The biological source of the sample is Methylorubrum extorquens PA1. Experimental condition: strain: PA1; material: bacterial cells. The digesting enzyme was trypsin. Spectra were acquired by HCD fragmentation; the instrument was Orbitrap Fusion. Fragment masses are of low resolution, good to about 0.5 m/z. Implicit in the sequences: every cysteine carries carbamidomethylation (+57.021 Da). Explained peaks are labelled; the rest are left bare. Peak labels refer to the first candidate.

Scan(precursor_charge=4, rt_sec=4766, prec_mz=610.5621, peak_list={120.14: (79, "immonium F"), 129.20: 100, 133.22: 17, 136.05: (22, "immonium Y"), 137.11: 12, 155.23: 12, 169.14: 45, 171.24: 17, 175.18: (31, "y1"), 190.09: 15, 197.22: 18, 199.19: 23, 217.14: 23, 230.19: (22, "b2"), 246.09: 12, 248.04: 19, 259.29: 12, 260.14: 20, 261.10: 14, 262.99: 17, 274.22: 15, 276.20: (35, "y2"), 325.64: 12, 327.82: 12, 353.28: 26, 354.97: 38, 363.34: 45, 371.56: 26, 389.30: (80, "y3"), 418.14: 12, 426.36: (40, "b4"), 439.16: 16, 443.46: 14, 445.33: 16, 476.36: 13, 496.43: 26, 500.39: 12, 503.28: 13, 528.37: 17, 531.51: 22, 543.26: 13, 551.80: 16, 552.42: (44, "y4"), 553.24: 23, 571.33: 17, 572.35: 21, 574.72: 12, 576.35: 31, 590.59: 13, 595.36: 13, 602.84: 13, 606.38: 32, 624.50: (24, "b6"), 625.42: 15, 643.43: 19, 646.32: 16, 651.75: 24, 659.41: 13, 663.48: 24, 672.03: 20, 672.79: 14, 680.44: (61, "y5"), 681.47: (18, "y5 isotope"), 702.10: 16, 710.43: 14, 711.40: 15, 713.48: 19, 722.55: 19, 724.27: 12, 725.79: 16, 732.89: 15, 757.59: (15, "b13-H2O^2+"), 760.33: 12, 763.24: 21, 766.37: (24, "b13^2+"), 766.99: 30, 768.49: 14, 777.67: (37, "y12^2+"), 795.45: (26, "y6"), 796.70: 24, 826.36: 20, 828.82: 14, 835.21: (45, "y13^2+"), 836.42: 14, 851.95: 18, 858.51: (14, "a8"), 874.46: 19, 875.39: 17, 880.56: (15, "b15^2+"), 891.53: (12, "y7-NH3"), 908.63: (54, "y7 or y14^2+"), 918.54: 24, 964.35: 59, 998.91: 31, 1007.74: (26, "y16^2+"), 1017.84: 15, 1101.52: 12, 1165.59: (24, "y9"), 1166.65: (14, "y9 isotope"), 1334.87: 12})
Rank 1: TKPVPTFDEMKEQIDQYLTR
Confidence in the match: 99%
PTMs: none
Monoisotopic mass: 2438.2152 Da
Mass error: +1.7 ppm
Cleavages seen: 13 of 19
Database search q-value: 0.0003
Precursor neutral mass: 2438.219 Da
Stretches of unproven order: T1-K2, P3-V4, P5-T6, E9-K11, E12-Q13